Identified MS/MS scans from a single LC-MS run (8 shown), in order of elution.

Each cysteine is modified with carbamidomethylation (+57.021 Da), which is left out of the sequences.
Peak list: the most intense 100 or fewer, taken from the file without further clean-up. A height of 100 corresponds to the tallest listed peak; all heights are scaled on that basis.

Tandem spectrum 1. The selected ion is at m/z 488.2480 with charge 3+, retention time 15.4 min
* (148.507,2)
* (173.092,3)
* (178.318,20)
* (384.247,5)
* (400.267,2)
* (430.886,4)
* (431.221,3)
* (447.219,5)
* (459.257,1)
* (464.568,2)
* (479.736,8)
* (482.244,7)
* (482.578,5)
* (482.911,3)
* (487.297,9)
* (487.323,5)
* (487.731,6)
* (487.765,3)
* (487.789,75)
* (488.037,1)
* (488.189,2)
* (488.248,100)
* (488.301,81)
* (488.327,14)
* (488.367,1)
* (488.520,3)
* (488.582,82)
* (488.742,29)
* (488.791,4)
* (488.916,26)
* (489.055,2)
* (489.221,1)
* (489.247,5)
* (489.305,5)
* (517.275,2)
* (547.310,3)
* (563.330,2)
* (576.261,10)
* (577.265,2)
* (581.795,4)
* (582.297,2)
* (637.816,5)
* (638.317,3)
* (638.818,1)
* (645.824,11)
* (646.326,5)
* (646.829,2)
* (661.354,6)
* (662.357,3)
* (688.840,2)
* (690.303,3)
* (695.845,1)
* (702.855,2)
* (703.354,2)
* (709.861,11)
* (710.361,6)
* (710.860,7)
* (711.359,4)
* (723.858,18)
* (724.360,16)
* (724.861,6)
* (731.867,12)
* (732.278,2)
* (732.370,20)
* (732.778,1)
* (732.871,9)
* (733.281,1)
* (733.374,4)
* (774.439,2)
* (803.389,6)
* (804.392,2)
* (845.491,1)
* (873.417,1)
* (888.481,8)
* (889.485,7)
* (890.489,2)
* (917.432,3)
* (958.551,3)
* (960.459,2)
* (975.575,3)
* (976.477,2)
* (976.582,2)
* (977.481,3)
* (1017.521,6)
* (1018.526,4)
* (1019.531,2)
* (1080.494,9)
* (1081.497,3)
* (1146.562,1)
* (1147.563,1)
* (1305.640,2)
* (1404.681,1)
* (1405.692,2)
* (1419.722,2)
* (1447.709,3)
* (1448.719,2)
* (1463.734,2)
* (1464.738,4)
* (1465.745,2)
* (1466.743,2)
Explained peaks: {"173.092": "b2", "384.247": "z3", "400.267": "y3", "430.886": "y10^3", "431.221": "y10^3 isotope", "447.219": "c4", "464.568": "y11^3", "482.244": "prec-H2O^3", "482.578": "prec-H2O^3 isotope", "482.911": "prec-H2O^3 2nd isotope", "488.248": "prec^3", "517.275": "y8^2", "547.310": "z4", "563.330": "y4", "576.261": "c5", "577.265": "c5 isotope", "581.795": "y9^2", "582.297": "y9^2 isotope", "637.816": "z10^2", "638.317": "z10^2 isotope", "638.818": "z10^2 2nd isotope", "645.824": "y10^2", "646.326": "y10^2 isotope", "646.829": "y10^2 2nd isotope", "661.354": "z5", "662.357": "z5+H", "690.303": "c6", "731.867": "prec^2", "732.370": "prec^2 isotope", "732.871": "prec^2 2nd isotope", "733.374": "prec^2 3rd isotope", "774.439": "z6", "803.389": "c7", "804.392": "c7 isotope", "888.481": "z7", "889.485": "z7+H", "890.489": "z7+H isotope", "917.432": "c8", "1017.521": "z8", "1018.526": "z8+H", "1019.531": "z8+H isotope", "1080.494": "c9", "1081.497": "c9 isotope", "1146.562": "z9", "1147.563": "z9 isotope", "1305.640": "c11"}
Best match: ATQEENINYKPR
Match probability: 99%

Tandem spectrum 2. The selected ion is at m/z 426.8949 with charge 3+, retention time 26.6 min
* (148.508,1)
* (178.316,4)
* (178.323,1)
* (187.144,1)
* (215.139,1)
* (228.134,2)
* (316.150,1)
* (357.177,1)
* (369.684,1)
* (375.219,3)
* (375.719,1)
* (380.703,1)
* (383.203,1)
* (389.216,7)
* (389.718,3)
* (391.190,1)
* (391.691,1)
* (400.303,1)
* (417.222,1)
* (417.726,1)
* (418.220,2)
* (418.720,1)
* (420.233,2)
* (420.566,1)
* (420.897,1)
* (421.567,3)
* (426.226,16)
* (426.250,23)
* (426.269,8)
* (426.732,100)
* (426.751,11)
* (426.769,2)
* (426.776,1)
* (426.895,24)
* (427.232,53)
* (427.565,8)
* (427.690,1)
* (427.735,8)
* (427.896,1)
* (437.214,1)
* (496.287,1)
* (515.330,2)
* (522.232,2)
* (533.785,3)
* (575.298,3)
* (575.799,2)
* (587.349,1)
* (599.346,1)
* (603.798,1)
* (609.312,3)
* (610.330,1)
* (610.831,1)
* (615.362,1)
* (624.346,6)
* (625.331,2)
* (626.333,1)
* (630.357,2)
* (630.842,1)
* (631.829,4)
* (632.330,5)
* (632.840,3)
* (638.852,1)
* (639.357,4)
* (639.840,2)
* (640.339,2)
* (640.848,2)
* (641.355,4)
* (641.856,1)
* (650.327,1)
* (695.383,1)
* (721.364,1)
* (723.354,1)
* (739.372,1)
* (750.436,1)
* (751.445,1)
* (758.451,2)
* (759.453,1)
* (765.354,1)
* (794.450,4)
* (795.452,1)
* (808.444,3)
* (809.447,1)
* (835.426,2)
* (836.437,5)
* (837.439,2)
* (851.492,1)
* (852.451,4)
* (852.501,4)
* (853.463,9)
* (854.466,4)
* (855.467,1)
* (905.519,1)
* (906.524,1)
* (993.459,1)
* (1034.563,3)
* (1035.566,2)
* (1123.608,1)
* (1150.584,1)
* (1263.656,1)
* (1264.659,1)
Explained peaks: {"400.303": "c3", "426.895": "prec^3", "515.330": "c4", "522.232": "z4", "575.298": "c9^2", "575.799": "c9^2 isotope", "639.840": "prec^2", "640.339": "prec^2 isotope", "650.327": "z5", "758.451": "c6", "759.453": "c6 isotope", "765.354": "z6", "905.519": "c7", "906.524": "c7 isotope", "993.459": "z8", "1034.563": "c8", "1035.566": "c8 isotope"}
Best match: RLLDDKFEDK
Match probability: 99%
Probably mixed in: LNELHAVG, 2+, precursor 426.73. Ions: b2 228.134, b3 357.177, y4 383.203, y5 496.287, y6 625.331, y7 739.372

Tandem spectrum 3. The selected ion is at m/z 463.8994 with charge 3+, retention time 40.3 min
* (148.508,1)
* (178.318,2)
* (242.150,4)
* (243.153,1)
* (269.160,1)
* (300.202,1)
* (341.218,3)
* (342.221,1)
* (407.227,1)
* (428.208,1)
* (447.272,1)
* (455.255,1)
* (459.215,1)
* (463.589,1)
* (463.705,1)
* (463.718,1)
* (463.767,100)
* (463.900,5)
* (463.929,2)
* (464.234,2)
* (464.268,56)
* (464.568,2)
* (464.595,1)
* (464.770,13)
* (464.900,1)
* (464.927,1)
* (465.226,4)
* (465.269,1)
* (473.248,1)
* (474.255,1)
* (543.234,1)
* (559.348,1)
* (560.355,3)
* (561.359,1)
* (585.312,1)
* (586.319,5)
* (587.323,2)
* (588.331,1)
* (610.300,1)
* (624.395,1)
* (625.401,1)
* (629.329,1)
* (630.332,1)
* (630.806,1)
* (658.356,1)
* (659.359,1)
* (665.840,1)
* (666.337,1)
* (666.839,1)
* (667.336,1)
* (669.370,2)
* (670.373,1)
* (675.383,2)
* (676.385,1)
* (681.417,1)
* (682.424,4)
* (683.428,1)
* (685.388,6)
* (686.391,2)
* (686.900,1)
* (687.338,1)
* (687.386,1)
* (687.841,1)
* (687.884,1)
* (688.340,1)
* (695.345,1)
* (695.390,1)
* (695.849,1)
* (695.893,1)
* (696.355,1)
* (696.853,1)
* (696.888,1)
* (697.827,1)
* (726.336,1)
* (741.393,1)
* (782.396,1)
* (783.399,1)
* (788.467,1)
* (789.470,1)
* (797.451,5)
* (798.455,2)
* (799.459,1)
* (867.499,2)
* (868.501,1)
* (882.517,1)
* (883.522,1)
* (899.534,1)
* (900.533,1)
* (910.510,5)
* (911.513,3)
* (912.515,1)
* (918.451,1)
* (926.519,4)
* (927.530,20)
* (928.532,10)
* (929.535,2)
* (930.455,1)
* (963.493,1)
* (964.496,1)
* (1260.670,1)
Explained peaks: {"428.208": "c3", "463.900": "prec^3", "464.234": "prec^3 isotope", "464.568": "prec^3 2nd isotope", "464.900": "prec^3 3rd isotope", "473.248": "z4", "474.255": "z4+H", "543.234": "c4", "588.331": "y5", "630.806": "c10^2", "695.345": "prec^2", "918.451": "c7", "963.493": "z8", "964.496": "z8+H"}
Best match: ICHDYIVDVQK
Match probability: 90%

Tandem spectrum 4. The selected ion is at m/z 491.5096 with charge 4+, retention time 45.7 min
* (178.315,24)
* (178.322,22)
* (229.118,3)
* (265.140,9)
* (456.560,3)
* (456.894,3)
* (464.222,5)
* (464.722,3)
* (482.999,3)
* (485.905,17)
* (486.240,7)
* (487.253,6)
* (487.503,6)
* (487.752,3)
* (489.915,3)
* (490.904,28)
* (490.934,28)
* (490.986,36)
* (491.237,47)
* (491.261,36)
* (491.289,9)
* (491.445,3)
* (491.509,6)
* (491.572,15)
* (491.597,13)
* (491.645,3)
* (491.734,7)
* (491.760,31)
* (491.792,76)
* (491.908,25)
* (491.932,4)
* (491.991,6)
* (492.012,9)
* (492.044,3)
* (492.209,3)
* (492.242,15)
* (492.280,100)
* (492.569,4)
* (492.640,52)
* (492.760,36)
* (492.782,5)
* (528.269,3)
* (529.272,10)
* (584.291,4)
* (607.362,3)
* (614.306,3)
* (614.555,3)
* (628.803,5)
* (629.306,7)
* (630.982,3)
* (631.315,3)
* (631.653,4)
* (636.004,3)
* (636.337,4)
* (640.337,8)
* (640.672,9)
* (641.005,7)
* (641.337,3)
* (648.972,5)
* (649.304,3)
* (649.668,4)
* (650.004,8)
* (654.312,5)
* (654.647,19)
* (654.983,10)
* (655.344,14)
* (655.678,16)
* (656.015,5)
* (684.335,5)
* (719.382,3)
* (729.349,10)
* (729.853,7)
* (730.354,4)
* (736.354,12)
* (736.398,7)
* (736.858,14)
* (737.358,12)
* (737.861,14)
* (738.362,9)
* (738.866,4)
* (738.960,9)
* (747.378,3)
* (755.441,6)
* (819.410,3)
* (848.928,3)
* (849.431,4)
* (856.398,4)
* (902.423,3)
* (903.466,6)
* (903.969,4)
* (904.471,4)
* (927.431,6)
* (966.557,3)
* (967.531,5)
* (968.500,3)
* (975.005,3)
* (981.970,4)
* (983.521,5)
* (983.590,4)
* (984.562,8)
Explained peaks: {"456.560": "y13^3", "456.894": "y13^3 isotope", "487.253": "prec-NH3^4", "487.503": "prec-NH3^4 isotope", "487.752": "prec-NH3^4 2nd isotope", "491.509": "prec^4", "684.335": "y13^2", "719.382": "c13^2", "848.928": "z16^2", "849.431": "z16^2 isotope", "903.466": "c17^2", "903.969": "c17^2 isotope", "904.471": "c17^2 2nd isotope"}
Best match: HLFVVNENGPGQKDPVGR
Match probability: 90%

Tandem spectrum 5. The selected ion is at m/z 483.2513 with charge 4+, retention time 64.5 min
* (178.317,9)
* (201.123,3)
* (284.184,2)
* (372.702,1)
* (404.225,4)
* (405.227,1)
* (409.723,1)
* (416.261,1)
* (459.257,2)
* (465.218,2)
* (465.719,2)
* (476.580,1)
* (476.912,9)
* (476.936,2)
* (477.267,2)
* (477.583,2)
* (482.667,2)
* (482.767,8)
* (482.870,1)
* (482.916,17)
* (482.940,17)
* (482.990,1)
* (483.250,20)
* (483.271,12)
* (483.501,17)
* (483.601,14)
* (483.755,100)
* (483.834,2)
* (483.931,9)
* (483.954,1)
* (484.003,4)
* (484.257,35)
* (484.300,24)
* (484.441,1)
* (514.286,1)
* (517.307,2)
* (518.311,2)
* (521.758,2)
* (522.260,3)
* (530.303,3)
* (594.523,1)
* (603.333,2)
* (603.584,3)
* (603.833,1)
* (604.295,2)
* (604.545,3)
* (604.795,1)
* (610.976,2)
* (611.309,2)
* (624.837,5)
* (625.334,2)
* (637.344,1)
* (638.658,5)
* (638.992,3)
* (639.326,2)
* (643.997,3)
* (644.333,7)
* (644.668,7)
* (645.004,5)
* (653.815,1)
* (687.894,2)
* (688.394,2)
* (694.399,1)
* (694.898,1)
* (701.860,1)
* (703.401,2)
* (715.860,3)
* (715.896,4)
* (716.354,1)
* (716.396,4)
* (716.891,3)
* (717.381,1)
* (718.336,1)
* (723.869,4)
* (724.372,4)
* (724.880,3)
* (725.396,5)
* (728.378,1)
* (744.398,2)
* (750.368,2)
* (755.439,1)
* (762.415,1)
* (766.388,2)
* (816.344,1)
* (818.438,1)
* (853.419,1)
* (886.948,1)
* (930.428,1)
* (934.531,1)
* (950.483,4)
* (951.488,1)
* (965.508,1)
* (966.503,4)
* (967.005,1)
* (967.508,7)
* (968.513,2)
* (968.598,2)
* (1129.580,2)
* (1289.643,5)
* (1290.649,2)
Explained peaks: {"483.250": "prec^4", "483.501": "prec^4 isotope", "610.976": "y16^3", "611.309": "y16^3 isotope", "643.997": "prec^3", "762.415": "c8", "886.948": "c16^2"}
Best match: VGGLVFGDNEHYEIKPR
Match probability: 90%

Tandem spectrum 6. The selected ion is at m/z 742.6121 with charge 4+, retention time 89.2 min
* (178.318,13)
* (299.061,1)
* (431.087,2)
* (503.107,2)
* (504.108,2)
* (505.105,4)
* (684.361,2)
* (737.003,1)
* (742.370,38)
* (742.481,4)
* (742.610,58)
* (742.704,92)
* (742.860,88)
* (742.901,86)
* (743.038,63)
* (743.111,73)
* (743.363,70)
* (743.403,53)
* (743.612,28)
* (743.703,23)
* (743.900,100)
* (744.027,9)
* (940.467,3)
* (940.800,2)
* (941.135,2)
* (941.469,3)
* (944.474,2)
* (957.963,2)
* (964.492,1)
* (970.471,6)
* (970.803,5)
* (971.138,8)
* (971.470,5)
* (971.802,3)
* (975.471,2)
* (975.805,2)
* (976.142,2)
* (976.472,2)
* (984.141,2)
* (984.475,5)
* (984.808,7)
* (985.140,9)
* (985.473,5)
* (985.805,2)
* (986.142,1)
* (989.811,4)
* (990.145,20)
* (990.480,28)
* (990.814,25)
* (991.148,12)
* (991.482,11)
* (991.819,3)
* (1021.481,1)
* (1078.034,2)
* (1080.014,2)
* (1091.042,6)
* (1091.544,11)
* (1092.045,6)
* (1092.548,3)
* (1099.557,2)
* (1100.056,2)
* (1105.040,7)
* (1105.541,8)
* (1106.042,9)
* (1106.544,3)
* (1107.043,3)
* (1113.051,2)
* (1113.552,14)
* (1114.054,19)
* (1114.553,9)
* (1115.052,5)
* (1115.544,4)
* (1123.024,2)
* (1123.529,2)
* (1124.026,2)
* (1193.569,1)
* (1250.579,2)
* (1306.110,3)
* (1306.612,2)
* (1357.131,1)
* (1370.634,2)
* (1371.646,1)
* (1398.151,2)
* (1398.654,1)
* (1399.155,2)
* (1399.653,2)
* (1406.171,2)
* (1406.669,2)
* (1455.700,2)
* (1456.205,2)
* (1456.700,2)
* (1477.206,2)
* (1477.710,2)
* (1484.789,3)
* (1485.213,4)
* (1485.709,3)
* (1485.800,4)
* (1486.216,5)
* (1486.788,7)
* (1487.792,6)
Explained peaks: {"742.610": "prec^4", "742.860": "prec^4 isotope", "743.111": "prec^4 2nd isotope", "743.363": "prec^4 3rd isotope", "964.492": "y8", "989.811": "prec^3", "1021.481": "z17^2", "1123.024": "c20^2", "1123.529": "c20^2 isotope", "1124.026": "c20^2 2nd isotope", "1370.634": "y24^2", "1398.151": "z25^2", "1398.654": "z25^2 isotope", "1399.155": "z25^2 2nd isotope", "1399.653": "z25^2 3rd isotope"}
Best match: RAPGADDVQIDILYCGVCHSDLHTVR
Match probability: 99%

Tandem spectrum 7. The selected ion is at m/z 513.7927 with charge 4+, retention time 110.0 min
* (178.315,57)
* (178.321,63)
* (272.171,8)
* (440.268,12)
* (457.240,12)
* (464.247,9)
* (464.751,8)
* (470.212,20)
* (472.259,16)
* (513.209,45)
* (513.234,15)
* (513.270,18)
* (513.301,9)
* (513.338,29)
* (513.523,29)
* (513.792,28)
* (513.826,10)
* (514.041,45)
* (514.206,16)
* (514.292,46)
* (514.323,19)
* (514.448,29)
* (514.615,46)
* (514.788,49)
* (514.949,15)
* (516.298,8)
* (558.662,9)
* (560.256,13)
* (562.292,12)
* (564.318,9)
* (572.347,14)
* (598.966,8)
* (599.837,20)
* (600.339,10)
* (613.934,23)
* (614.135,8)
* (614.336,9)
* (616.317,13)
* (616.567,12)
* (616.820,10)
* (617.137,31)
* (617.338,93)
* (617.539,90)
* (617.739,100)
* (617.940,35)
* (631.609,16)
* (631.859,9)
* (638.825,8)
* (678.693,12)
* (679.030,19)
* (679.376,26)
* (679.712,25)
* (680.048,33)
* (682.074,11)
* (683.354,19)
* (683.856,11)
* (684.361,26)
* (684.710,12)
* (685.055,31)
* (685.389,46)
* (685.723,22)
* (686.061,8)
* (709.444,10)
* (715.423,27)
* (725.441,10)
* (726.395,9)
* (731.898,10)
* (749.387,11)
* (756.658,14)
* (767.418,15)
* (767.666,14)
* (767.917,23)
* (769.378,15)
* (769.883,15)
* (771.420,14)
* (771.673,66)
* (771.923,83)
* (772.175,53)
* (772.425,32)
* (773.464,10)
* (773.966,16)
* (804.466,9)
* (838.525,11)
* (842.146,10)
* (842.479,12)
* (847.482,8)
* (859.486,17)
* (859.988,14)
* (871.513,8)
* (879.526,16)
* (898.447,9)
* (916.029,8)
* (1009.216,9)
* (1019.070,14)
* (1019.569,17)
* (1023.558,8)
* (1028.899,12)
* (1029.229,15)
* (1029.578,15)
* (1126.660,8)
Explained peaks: {"272.171": "y2", "464.247": "z7^2", "464.751": "z7^2 isotope", "472.259": "y7^2", "513.792": "prec^4", "514.041": "prec^4 isotope", "514.292": "prec^4 2nd isotope", "564.318": "y9^2", "599.837": "y10^2", "600.339": "y10^2 isotope", "804.466": "z14^2", "847.482": "y15-NH3^2", "871.513": "c8", "1126.660": "c11"}
Best match: RGQSLAQLALAWTLRDPR
Match probability: 90%

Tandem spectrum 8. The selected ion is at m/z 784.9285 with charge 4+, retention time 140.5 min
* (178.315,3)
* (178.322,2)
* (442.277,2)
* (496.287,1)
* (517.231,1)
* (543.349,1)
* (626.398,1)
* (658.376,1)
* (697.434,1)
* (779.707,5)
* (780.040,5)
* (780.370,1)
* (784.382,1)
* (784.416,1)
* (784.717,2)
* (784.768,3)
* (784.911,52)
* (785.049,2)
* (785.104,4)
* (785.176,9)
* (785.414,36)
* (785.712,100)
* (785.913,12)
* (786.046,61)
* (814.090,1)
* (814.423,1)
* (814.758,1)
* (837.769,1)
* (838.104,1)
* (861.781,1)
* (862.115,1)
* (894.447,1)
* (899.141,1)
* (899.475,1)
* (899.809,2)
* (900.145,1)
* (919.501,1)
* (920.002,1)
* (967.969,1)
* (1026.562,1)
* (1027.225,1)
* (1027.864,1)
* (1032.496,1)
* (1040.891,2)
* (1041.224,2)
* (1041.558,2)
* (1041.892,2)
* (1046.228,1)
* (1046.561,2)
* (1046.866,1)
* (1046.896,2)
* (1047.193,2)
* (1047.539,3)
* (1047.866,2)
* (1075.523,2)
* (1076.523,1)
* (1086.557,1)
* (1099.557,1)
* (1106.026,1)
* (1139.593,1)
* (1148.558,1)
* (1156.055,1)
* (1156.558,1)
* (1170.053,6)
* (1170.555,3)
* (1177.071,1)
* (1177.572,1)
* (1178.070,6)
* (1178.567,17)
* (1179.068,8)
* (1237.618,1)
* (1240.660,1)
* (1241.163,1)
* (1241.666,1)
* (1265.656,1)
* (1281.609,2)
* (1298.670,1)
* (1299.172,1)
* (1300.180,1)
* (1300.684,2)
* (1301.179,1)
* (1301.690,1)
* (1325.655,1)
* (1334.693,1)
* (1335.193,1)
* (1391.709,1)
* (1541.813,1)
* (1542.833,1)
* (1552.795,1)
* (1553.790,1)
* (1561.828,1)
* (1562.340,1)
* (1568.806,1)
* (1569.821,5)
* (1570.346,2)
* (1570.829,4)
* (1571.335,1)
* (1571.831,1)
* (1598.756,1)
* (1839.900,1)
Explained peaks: {"442.277": "y4", "543.349": "c5", "626.398": "y6", "658.376": "c6", "697.434": "y7", "919.501": "z19^2", "920.002": "z19^2 isotope", "1046.228": "prec^3", "1046.561": "prec^3 isotope", "1046.896": "prec^3 2nd isotope", "1240.660": "z25^2", "1241.163": "z25^2 isotope", "1241.666": "z25^2 2nd isotope", "1300.180": "c26^2", "1300.684": "c26^2 isotope", "1301.179": "c26^2 2nd isotope", "1301.690": "c26^2 3rd isotope", "1334.693": "y27^2", "1335.193": "y27^2 isotope"}
Best match: IILEGDEVSDVIRTESIGAGASQVAALPAVR
Match probability: 90%

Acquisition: The study asks whether a non-polymerizing form of uromodulin that keeps the external hydrophobic patch (THP+EHP) exists in urine and serum. Uromodulin was immunoprecipitated from human urine (after removing polymerizing THP) or from serum and digested with trypsin or chymotrypsin to map its C terminus by LC-MS/MS with different fragmentation modes. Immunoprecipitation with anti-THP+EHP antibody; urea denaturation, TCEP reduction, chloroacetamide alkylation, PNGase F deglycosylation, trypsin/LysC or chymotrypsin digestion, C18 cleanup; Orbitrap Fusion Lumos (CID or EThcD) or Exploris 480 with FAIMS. Experimental condition: organism: Homo sapiens; method: Orbitrap Fusion Lumos, trypsin digest, EThcD. Digested with trypsin. Fragmentation method: EThcD.